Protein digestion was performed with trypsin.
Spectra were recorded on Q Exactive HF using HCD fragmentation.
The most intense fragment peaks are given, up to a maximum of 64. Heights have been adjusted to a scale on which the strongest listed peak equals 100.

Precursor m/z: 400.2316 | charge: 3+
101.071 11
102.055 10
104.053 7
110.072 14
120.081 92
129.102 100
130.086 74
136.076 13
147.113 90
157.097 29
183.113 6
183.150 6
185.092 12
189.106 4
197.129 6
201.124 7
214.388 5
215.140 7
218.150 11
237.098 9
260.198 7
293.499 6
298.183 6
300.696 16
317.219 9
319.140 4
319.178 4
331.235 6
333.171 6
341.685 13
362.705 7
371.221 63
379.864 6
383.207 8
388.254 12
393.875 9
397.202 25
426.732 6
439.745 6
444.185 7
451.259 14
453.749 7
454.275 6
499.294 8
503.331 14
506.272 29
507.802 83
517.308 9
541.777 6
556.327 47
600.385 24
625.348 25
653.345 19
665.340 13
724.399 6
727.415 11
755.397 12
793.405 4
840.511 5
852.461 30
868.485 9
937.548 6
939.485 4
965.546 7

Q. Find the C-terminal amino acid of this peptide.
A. Lysine, K.

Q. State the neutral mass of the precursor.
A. That works out to 1197.673 Da: (m/z − 1.00728) × 3.

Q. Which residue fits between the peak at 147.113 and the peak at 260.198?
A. Difference 113.085, in line with leucine or isoleucine (L/I) (residue mass 113.084).

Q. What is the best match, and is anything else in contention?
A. {"SPLRVEEAGLK": "99%"}

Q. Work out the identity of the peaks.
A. 147.11 is y1, 260.20 is y2, 317.22 is y3, 388.25 is y4, 451.26 is y8++, 507.80 is y9++, 556.33 is y10++, 371.22 is y10+++, 185.09 is b2, 454.28 is b4, 939.49 is b9, 129.10 is y1-H2O, 130.09 is y1-NH3, 157.10 is a2, 724.40 is int. PLRVEE, 102.06 is imm E